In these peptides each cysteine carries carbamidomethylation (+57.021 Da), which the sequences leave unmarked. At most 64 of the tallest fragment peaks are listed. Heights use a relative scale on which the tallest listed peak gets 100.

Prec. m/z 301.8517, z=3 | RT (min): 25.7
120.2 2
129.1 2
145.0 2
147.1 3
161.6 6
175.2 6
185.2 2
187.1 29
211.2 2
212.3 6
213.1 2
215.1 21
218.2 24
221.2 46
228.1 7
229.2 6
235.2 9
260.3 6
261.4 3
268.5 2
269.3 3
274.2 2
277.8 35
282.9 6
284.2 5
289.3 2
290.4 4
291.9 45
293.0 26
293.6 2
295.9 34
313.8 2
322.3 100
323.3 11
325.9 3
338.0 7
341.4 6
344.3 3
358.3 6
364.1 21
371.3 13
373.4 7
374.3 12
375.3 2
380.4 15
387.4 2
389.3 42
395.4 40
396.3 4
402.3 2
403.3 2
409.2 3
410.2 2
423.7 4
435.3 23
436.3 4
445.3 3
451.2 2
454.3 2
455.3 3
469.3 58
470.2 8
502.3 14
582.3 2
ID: GSKPVIFR
Assignment confidence: very strong
Calculated monoisotopic mass: 902.5338 Da
Error: -0.6 ppm
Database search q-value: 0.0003
Precursor neutral mass: 902.533 Da
Order not shown by the fragments: G1-S2, K3-V5
Fragment ions: 175.2: y1; 322.3: y2; 435.3: y3; 218.2: y3²⁺; 380.4: y6²⁺; 145.0: b2; 469.3: b5; 235.2: b5²⁺; 582.3: b6; 291.9: b6²⁺; 295.9: parent-H2O³⁺; 120.2: immonium F; 436.3: y3 M+1; 470.2: b5 M+1

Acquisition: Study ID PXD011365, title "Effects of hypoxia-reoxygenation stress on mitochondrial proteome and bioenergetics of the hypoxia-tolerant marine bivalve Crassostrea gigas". The biological source of the sample is Magallana gigas. Protease: trypsin. Frag. method: CID. Fragment tolerance: 0.5 m/z.